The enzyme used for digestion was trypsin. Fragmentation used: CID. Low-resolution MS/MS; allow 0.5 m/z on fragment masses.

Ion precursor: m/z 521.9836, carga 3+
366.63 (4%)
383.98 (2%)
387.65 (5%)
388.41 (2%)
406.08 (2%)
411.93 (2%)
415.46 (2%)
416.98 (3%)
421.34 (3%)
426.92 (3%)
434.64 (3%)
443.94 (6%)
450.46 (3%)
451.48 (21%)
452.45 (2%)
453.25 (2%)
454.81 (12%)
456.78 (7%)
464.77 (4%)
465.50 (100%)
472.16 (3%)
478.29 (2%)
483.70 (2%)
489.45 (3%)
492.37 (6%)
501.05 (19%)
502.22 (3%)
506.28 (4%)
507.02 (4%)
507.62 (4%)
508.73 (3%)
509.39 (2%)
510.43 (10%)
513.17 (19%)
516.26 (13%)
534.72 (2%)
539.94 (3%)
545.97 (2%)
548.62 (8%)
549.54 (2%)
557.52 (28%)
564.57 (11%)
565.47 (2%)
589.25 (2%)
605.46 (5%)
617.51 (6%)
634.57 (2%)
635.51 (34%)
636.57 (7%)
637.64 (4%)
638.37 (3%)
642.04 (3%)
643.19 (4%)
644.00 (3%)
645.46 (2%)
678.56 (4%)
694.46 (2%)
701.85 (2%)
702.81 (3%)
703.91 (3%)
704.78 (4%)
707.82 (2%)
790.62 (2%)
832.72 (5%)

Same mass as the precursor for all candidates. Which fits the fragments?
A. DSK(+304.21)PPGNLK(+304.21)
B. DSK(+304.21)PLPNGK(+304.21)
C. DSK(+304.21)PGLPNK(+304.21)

Candidate A, DSK(+304.21)PPGNLK(+304.21).

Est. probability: 95%
Assignments:
451.48 y1
452.45 y1 isotope
454.81 y7+++
465.50 y6++
501.05 b7++
516.26 p-H2O+++
548.62 b8-H2O++
557.52 b8++
564.57 y2
565.47 y2 isotope
635.51 b3
636.57 b3 isotope
678.56 y3
832.72 y5